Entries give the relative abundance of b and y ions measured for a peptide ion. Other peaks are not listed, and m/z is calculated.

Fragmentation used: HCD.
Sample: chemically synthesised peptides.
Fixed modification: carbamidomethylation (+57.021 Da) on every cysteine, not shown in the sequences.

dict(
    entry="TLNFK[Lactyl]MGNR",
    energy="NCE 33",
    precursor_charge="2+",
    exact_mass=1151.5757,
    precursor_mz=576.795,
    peak_list=[(175.119, 14.7, "y1"), (215.139, 24.1, "b2"), (239.116, 2.0, "y4²⁺"), (289.162, 3.0, "y2"), (329.182, 11.7, "b3"), (346.183, 20.3, "y3"), (412.708, 4.4, "y6²⁺"), (469.729, 1.7, "y7²⁺"), (476.250, 3.1, "b4"), (477.224, 43.8, "y4"), (677.340, 38.3, "y5"), (807.407, 6.0, "b6"), (824.408, 44.1, "y6"), (938.451, 100.0, "y7"), (1051.535, 1.8, "y8")]
)

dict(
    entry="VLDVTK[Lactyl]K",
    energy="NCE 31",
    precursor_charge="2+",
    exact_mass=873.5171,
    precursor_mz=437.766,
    peak_list=[(147.113, 17.8, "y1"), (213.160, 26.7, "b2"), (274.176, 1.8, "y4²⁺"), (328.187, 15.3, "b3"), (331.690, 0.5, "y5²⁺"), (347.229, 18.1, "y2"), (388.232, 0.7, "y6²⁺"), (427.255, 0.9, "b4"), (448.277, 27.6, "y3"), (528.303, 2.1, "b5"), (547.345, 22.4, "y4"), (662.372, 100.0, "y5"), (775.456, 35.6, "y6")]
)

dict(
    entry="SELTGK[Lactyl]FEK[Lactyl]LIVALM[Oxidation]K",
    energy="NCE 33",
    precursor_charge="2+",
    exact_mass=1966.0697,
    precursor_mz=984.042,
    peak_list=[(147.113, 25.4, "y1"), (217.082, 96.8, "b2"), (294.148, 64.8, "y2"), (330.166, 46.4, "b3"), (407.232, 53.4, "y3"), (431.214, 24.6, "b4"), (478.269, 100.0, "y4"), (488.235, 9.7, "b5"), (577.338, 54.5, "y5"), (688.351, 9.0, "b6"), (690.422, 22.7, "y6"), (803.506, 24.8, "y7"), (835.420, 14.4, "b7"), (1003.622, 14.2, "y8"), (1132.665, 32.3, "y9"), (1279.733, 45.3, "y10"), (1536.871, 21.5, "y12"), (1637.918, 13.1, "y13")]
)

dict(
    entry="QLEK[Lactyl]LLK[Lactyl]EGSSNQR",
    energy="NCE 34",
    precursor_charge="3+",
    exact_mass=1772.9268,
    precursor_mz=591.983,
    peak_list=[(175.119, 100.0, "y1"), (242.150, 76.4, "b2"), (286.158, 6.2, "b4²⁺"), (303.178, 9.8, "y2"), (417.220, 9.6, "y3"), (489.236, 13.1, "y8²⁺"), (504.252, 16.6, "y4"), (571.309, 18.9, "b4"), (591.284, 12.3, "y5"), (648.306, 91.5, "y6"), (684.393, 21.3, "b5"), (777.349, 78.2, "y7"), (977.465, 29.2, "y8")]
)

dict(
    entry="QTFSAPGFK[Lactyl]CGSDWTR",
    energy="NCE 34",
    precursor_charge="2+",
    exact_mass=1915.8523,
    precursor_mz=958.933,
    peak_list=[(175.119, 100.0, "y1"), (230.114, 53.4, "b2"), (377.182, 19.4, "b3"), (462.246, 78.1, "y3"), (577.273, 16.9, "y4"), (664.305, 14.2, "y5"), (721.326, 38.8, "y6"), (770.846, 20.8, "y13²⁺")]
)

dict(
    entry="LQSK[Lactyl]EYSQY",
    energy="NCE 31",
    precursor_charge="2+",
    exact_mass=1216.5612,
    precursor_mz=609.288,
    peak_list=[(182.081, 100.0, "y1"), (242.150, 43.0, "b2"), (265.153, 0.9, "b4²⁺"), (310.140, 15.2, "y2"), (329.182, 11.4, "b3"), (329.674, 13.6, "b5²⁺"), (397.172, 10.9, "y3"), (411.206, 5.3, "b6²⁺"), (454.722, 0.9, "b7²⁺"), (518.751, 1.5, "b8²⁺"), (529.298, 10.3, "b4"), (560.235, 4.3, "y4"), (658.341, 40.1, "b5"), (689.278, 1.7, "y5"), (821.404, 19.9, "b6"), (889.394, 0.5, "y6"), (908.436, 4.6, "b7"), (1036.495, 4.0, "b8")]
)

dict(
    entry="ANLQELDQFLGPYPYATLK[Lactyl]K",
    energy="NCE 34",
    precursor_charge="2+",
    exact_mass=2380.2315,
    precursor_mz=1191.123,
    peak_list=[(147.113, 10.7, "y1"), (186.087, 70.8, "b2"), (299.171, 48.0, "b3"), (347.229, 57.5, "y2"), (427.230, 10.1, "b4"), (460.313, 28.6, "y3"), (556.273, 19.7, "b5"), (561.361, 37.2, "y4"), (632.398, 26.9, "y5"), (669.357, 6.8, "b6"), (784.384, 6.7, "b7"), (892.514, 100.0, "y7"), (1059.510, 9.0, "b9"), (1152.630, 30.9, "y9"), (1209.651, 82.5, "y10"), (1322.735, 37.2, "y11"), (1469.804, 17.9, "y12"), (1712.889, 8.5, "y14")]
)

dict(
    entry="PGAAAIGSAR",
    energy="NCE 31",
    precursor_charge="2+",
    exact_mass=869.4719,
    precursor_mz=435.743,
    peak_list=[(155.081, 29.1, "b2"), (175.119, 100.0, "y1"), (226.119, 17.2, "b3"), (246.156, 7.4, "y2"), (252.150, 7.6, "y5²⁺"), (297.156, 8.5, "b4"), (333.188, 44.5, "y3"), (368.193, 16.8, "b5"), (390.210, 17.7, "y4"), (503.294, 8.6, "y5"), (574.331, 10.6, "y6"), (625.330, 0.4, "b8"), (645.368, 12.3, "y7"), (716.405, 17.3, "y8"), (773.426, 34.3, "y9")]
)

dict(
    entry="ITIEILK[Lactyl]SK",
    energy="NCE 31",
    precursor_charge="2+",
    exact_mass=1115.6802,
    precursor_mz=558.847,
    peak_list=[(147.113, 24.3, "y1"), (215.139, 100.0, "b2"), (234.145, 32.0, "y2"), (328.223, 5.5, "b3"), (330.718, 1.1, "y5²⁺"), (434.261, 39.0, "y3"), (442.279, 2.9, "b7²⁺"), (457.266, 12.4, "b4"), (502.305, 2.6, "y8²⁺"), (547.345, 39.5, "y4"), (570.350, 2.6, "b5"), (660.429, 64.6, "y5"), (683.434, 4.0, "b6"), (789.472, 71.7, "y6"), (902.556, 75.7, "y7"), (1003.603, 32.9, "y8")]
)

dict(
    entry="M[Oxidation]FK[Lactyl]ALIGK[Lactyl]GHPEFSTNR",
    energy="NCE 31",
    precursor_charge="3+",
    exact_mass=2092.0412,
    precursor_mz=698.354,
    peak_list=[(175.119, 73.3, "y1"), (289.162, 4.4, "y2"), (295.111, 12.1, "b2"), (377.180, 2.3, "y6²⁺"), (390.210, 1.5, "y3"), (425.231, 0.8, "b7²⁺"), (425.706, 10.7, "y7²⁺"), (477.242, 20.3, "y4"), (494.236, 4.7, "y8²⁺"), (495.227, 40.9, "b3"), (522.747, 13.1, "y9²⁺"), (553.799, 0.6, "b9²⁺"), (566.264, 7.3, "b4"), (622.805, 1.8, "y10²⁺"), (624.310, 28.8, "y5"), (651.315, 77.5, "y11²⁺"), (679.348, 8.8, "b5"), (707.857, 36.0, "y12²⁺"), (753.353, 7.7, "y6"), (764.399, 28.6, "y13²⁺"), (799.918, 51.3, "y14²⁺"), (850.405, 100.0, "y7"), (852.427, 4.7, "b14²⁺"), (899.976, 15.2, "y15²⁺"), (973.510, 9.0, "y16²⁺"), (987.464, 6.9, "y8"), (1044.486, 18.2, "y9"), (1049.570, 36.5, "b8"), (1244.602, 6.8, "y10"), (1301.623, 12.8, "y11"), (1414.707, 6.0, "y12")]
)

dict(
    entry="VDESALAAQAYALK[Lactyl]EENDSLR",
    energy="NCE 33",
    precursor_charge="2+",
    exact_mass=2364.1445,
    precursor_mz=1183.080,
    peak_list=[(175.119, 100.0, "y1"), (288.203, 17.7, "y2"), (604.305, 23.5, "y5"), (862.390, 42.7, "y7"), (1062.506, 42.5, "y8"), (1175.590, 26.5, "y9"), (1246.627, 34.6, "y10"), (1409.691, 42.0, "y11"), (1480.728, 45.1, "y12"), (1608.786, 33.3, "y13"), (1679.823, 41.3, "y14")]
)

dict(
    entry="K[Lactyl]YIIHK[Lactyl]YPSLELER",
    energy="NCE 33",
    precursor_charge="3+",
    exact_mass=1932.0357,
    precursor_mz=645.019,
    peak_list=[(175.119, 25.6, "y1"), (304.162, 2.4, "y2"), (364.187, 19.2, "b2"), (417.246, 10.2, "y3"), (422.232, 15.1, "y7²⁺"), (464.269, 24.8, "b6²⁺"), (477.271, 16.6, "b3"), (503.764, 1.1, "y8²⁺"), (545.800, 2.3, "b7²⁺"), (546.288, 13.4, "y4"), (590.355, 5.2, "b4"), (594.327, 1.3, "b8²⁺"), (659.372, 17.6, "y5"), (672.351, 15.8, "y10²⁺"), (727.414, 25.3, "b5"), (728.893, 2.4, "y11²⁺"), (746.404, 31.5, "y6"), (785.435, 3.1, "y12²⁺"), (815.448, 1.4, "b12²⁺"), (843.457, 100.0, "y7"), (866.967, 6.3, "y13²⁺"), (927.530, 21.0, "b6"), (1006.520, 29.5, "y8"), (1090.593, 11.8, "b7"), (1206.636, 16.6, "y9"), (1343.695, 4.4, "y10"), (1456.779, 1.3, "y11")]
)

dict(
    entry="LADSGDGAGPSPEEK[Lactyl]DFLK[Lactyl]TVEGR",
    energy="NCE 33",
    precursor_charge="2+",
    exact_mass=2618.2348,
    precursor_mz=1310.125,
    peak_list=[(175.119, 19.3, "y1"), (185.128, 9.0, "b2"), (232.140, 69.5, "y2"), (300.155, 17.9, "b3"), (361.183, 53.9, "y3"), (460.251, 39.2, "y4"), (561.299, 100.0, "y5"), (616.257, 10.8, "b7"), (687.294, 12.0, "b8"), (761.415, 63.4, "y6"), (846.428, 35.1, "y13²⁺"), (874.499, 51.4, "y7"), (966.981, 25.3, "y16²⁺"), (1021.568, 69.9, "y8"), (1136.595, 54.9, "y9"), (1336.711, 36.8, "y10"), (1465.753, 29.6, "y11"), (1594.796, 13.8, "y12"), (1691.849, 78.9, "y13"), (1778.881, 16.3, "y14"), (1875.933, 36.1, "y15"), (1932.955, 39.8, "y16")]
)